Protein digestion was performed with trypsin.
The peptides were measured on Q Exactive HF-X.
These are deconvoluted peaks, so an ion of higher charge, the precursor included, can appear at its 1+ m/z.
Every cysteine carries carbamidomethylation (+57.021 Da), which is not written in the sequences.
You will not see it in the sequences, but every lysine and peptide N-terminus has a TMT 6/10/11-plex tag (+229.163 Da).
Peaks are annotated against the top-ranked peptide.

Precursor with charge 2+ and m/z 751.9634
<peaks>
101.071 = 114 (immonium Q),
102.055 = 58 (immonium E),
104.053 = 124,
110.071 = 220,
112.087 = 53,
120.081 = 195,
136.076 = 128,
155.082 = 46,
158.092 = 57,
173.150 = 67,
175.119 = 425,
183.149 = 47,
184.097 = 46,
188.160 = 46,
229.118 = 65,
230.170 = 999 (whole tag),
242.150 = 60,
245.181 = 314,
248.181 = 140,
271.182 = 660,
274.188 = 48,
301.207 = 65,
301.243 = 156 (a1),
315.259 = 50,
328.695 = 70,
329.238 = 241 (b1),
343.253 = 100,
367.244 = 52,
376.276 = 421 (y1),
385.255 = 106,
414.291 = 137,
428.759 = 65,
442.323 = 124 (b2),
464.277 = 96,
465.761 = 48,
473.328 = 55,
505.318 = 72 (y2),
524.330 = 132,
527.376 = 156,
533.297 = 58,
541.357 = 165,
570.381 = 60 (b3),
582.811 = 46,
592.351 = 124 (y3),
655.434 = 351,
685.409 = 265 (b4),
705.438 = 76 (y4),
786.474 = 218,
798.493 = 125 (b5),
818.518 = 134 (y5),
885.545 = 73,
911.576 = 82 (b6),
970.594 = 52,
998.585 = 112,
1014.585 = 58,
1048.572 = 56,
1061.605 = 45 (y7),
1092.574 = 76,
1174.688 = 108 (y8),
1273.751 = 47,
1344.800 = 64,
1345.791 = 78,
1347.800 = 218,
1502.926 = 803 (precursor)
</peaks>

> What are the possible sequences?
1. VLQDLLSEK - 99%

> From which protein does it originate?
TBC1 domain family member 2A (TBC1D2, Q9BYX2), residues 762 to 770.

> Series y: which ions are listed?
y1, y2, y3, y4, y5, y7 and y8.

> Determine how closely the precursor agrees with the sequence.
The m/z calculates to 751.9633, so the error is +0.1 ppm.

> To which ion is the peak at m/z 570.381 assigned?
At m/z 570.381: b3, corresponding to the first 3 residues (VLQ), charge 1+.